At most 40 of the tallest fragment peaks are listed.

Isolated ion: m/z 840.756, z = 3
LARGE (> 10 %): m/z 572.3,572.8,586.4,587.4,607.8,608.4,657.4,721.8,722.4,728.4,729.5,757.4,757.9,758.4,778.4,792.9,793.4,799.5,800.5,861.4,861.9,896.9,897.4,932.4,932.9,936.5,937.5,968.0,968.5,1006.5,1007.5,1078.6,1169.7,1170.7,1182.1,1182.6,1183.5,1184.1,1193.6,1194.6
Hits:
- [TMTpro]-GTAEDVEHALDAAHAAAPAWGR [0.99]
Modifications: a TMTpro tag on the N-terminus | Intensity explained: 62% | Taxon: Streptomyces formicae | Neutral mass: 2519.246 Da | Residues the ladder does not order: G1-D5, V6-E7, P18-R22
Annotation: 968.5: b17++ | 799.5: y8 | 728.4: y7 | 936.5: y9 | 607.8: b9++ | 1007.5: y10 | 586.4: y5 | 792.9: b13++ | 757.4: b12++ | 721.8: b11++ | 800.5: y8 isotope | 1006.5: b7 | 932.9: b16++ | 896.9: b15++ | 937.5: y9 isotope | 572.3: b8++ | 778.4: b5 | 1078.6: y11 | 657.4: y6 | 1193.6: y12 | 729.5: y7 isotope | 861.4: b14++ | 1194.6: y12 isotope

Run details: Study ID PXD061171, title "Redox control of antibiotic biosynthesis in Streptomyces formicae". Organism: Streptomyces formicae. Sample conditions: material: whole-cell biomass; medium: SFM agar; time: 5 days growth. The protease here was trypsin. The mass spectrometer used was Orbitrap Eclipse, with CID as the fragmentation method. Fragment tolerance: 0.5 m/z.